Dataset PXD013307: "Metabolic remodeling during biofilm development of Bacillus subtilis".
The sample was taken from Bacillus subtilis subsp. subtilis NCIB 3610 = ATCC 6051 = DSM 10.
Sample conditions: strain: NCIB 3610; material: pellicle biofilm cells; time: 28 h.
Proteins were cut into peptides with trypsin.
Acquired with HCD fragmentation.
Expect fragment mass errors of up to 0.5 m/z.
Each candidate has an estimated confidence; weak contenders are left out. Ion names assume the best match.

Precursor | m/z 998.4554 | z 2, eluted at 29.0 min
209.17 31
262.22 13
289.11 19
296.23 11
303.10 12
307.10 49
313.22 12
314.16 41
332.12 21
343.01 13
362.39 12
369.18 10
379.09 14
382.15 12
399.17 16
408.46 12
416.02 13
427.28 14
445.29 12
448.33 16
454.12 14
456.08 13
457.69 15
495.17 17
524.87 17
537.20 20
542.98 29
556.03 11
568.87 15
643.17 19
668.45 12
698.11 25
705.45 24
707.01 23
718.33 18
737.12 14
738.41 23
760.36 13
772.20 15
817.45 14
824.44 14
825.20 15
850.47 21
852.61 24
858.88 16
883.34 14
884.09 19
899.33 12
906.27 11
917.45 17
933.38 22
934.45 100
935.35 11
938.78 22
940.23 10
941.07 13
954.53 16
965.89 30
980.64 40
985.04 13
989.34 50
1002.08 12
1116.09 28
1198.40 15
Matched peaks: 289.11 y2-H2O, 307.10 y2, 314.16 b3-H2O, 332.12 b3, 427.28 b4-H2O, 445.29 b4, 537.20 y4, 883.34 y14++, 989.34 precursor-H2O++, 1198.40 b10
Proposed peptides:
1. ETTIEIPREETC[Carbamidomethyl]ETC[Carbamidomethyl]K [99%]
PTMs: carbamidomethylation on C12 and carbamidomethylation on C15; Explained intensity: 20%; Backbone bonds with an ion: 6 of 15; Source protein: Chaperone protein DnaJ (dnaJ, P17631); Position in protein: 134-149; Measured neutral mass: 1994.896 Da; Stretches of unproven order: E1-T2, E5-E10, T11-C12, E13-T14, C15-K16